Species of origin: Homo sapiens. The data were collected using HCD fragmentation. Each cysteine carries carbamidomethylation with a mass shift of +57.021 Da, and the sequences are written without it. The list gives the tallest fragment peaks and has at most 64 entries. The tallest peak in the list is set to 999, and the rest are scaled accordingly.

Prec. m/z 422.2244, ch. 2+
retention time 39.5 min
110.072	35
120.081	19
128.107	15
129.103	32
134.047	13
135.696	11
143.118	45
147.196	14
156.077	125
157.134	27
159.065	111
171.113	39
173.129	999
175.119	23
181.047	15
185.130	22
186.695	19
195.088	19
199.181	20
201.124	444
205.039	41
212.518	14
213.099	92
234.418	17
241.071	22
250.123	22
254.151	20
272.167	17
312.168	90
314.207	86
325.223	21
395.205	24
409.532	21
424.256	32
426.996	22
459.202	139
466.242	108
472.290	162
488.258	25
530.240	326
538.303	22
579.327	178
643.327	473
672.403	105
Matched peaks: imm H = 110.072, y1 = 156.077, internal LA-CO = 157.134, a2 = 173.129, internal LA = 185.130, y2-H2O = 195.088, b2 = 201.124, y2 = 213.099, y3 = 312.168, b3 = 314.207, y4-CH4SO = 395.205, y4 = 459.202, y5-CH4SO = 466.242, y5 = 530.240, y6-CH4SO = 579.327, y6 = 643.327
Proposed peptide: SLLAM(+15.99)VGH - confident
Elemental formula: C36H62N10O11S | Calculated mass: 842.4320 Da | Backbone bonds with an ion: 6 of 7 | Protein: Gem-associated protein 7 (GEMIN7, Q9H840) | Protein's organism: Homo sapiens | Precursor neutral mass: 842.434 Da